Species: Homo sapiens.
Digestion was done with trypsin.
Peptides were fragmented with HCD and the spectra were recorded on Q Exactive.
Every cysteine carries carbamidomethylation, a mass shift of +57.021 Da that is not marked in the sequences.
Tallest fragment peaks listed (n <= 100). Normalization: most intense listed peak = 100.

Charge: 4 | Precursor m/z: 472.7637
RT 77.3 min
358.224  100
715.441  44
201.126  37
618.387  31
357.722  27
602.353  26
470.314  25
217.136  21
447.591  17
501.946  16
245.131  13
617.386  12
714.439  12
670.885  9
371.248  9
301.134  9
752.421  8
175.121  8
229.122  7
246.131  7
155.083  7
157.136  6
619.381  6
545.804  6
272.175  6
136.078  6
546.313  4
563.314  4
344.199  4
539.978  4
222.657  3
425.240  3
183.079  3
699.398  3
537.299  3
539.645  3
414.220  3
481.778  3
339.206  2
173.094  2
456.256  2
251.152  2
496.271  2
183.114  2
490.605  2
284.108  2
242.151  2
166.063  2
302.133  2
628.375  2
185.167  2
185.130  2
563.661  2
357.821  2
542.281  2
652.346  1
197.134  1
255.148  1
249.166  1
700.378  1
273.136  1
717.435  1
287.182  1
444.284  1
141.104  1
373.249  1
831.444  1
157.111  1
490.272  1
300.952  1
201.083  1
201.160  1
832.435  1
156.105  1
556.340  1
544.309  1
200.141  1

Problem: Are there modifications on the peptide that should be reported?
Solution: No, none to report.

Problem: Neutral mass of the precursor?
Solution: The calculation (m/z − 1.00728) × 4 returns 1887.026 Da.

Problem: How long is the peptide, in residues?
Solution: Residue count: 15.

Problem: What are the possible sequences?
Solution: EAAIYHLQLFEELRR (confidence 99%)

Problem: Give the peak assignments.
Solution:
136.078: immonium Y
157.111: y1-H2O
173.094: a2
175.121: y1
183.079: b2-H2O
222.657: y3++
287.182: y4++
414.220: int. IYH
425.240: y6++
447.591: y10+++
481.778: y7++
501.946: y11+++
537.299: y8-NH3++
539.645: y12+++
539.978: y12+++ iso1
542.281: int. YHLQ
545.804: y8++
563.314: y13+++
602.353: y9++
670.885: y10++
752.421: y11++
831.444: y6-H2O
832.435: y6-NH3

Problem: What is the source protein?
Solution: Pyruvate kinase PKM (PKM, P14618), residues 386 to 400.

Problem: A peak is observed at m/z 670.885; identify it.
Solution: m/z: 670.885 | Ion: y10++ | Description: the last 10 residues (HLQLFEELRR), charge 2+

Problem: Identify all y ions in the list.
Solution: y1, y3, y4, y6, y7, y8, y9, y10, y11, y12 and y13.